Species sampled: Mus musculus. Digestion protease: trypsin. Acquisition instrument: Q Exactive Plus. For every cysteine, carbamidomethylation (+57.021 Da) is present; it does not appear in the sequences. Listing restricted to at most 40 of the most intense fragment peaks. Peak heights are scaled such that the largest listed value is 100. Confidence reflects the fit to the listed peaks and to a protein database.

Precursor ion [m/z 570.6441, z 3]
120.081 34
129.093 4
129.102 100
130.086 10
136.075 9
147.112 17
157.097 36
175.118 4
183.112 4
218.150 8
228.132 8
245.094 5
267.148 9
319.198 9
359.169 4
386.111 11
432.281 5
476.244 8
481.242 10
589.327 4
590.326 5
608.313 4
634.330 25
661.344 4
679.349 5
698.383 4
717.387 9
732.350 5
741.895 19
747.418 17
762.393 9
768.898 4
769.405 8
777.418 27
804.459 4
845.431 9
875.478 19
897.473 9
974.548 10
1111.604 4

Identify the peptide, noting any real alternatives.
GVASGLNHVLTNDLTAK
Confidence: 0.99
Competing matches: none in contention

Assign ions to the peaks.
{"a2+": 129.102, "y1-NH3+": 130.086, "y1+": 147.112, "b2+": 157.097, "y2+": 218.150, "b3+": 228.132, "y3+": 319.198, "y4+": 432.281, "y6+": 661.344, "y13++": 698.383, "y14++": 741.895, "y7+": 762.393, "y15-NH3++": 768.898, "y15++": 777.418, "y8+": 875.478, "y9+": 974.548, "y10+": 1111.604}

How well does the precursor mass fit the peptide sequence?
Expected m/z 570.6442; deviation -0.2 ppm.

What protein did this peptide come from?
Scinderin (Scin, Q60604), residues 121 to 137.

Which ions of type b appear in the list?
b2 and b3.